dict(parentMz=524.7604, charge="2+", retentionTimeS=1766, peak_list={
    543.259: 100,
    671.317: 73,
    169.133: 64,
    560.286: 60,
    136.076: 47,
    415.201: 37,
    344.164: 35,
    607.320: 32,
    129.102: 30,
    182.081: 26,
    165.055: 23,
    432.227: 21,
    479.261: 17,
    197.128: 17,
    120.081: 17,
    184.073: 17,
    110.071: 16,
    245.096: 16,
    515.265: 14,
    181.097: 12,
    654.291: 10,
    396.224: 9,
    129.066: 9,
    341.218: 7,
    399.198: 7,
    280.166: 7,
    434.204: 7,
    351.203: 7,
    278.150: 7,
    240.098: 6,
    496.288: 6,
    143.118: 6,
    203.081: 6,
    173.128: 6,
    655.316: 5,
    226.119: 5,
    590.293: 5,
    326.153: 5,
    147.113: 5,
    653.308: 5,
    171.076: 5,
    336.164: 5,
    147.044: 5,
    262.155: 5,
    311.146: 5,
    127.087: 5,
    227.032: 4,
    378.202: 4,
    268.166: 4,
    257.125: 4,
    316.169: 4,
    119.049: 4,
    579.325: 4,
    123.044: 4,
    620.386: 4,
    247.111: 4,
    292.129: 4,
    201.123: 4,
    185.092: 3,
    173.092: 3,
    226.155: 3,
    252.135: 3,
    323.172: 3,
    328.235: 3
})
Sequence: M(+15.99)PVAQQPVY
How sure: 99%
Formula: C47H73N11O14S | Error: +0.3 ppm | Bond coverage: 6 of 8 | From protein: 15-hydroxyprostaglandin dehydrogenase [NAD(+)] (HPGD, P15428) | Location: 143-151 | Protein's organism: Homo sapiens
Ions assigned:
543.259 → b(5)
671.317 → b(6)
169.133 → int(PV-CO)
136.076 → imm(Y)
415.201 → b(4)
344.164 → b(3)
607.320 → b(6)-CH4SO
182.081 → y(1)
479.261 → b(5)-CH4SO
197.128 → int(PV)
245.096 → b(2)
515.265 → a(5)
181.097 → b(2)-CH4SO
654.291 → b(6)-NH3
396.224 → int(PVAQ)
280.166 → b(3)-CH4SO
351.203 → b(4)-CH4SO
226.119 → int(QP)
326.153 → b(3)-H2O
653.308 → b(6)-H2O
378.202 → y(3)
268.166 → int(PVA)
257.125 → int(QQ)
316.169 → a(3)

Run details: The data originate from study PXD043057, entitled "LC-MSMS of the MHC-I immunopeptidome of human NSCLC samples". The sample comes from Homo sapiens. Sample conditions: material: lung tumor tissue; clinical group: non-small cell lung carcinoma; extract: MHC class I immunoprecipitation (W6/32), eluted peptides. Protease treatment was omitted before the peptides were measured. MS/MS acquired on orbitrap.